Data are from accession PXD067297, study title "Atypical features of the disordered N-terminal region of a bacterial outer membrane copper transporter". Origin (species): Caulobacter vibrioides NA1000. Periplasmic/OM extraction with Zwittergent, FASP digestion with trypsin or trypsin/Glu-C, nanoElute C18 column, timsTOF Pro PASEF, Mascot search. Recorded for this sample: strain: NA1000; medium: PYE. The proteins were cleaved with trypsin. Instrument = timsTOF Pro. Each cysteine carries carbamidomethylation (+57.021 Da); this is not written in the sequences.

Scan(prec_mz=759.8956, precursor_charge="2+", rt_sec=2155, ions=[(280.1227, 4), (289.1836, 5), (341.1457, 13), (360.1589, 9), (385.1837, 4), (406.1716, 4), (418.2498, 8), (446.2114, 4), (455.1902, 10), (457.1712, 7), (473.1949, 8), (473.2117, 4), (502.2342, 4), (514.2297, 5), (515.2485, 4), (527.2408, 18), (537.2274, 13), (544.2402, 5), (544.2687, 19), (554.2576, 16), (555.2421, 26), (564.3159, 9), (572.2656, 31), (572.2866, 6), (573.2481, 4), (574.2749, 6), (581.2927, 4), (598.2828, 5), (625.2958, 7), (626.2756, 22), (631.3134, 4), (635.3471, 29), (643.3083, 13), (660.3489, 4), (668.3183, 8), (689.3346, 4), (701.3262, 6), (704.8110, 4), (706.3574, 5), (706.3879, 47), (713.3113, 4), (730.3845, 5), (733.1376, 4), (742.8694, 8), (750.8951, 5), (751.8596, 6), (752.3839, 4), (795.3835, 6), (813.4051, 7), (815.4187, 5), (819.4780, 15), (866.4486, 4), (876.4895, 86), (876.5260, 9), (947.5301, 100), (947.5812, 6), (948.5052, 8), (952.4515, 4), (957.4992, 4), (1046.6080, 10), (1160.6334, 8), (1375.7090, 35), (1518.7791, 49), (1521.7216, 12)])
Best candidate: AGTENVAGIAAFGAAAK
Estimated confidence: 0.99
Mods: none
Formula: C66H107N19O22
Theoretical neutral mass: 1517.7838 Da
Error: -4.7 ppm
Backbone bonds with an ion: 9 of 16
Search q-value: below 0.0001
Source protein: Cysteine desulfurase (CCNA_01941, A0A0H3CAQ6)
Position in protein: 233-249
Taxon: Caulobacter vibrioides
Residues whose order the peaks leave open: A1-E4, F12-A14, A15-K17
Explained peaks: y11 at 947.5301, y10 at 876.4895, p at 1518.7791, y8 at 706.3879, b6 at 572.2656, y7 at 635.3471, b6-NH3 at 555.2421, b7-NH3 at 626.2756, a6 at 544.2687, b6-H2O at 554.2576, y9 at 819.4780, b7 at 643.3083, b4-H2O at 341.1457, b5-H2O at 455.1902, y12 at 1046.6080, y6 at 564.3159, b5 at 473.1949, y13 at 1160.6334, b9 at 813.4051, b7-H2O at 625.2958, p-H2O(2+) at 750.8951, y3 at 289.1836, b10-H2O at 866.4486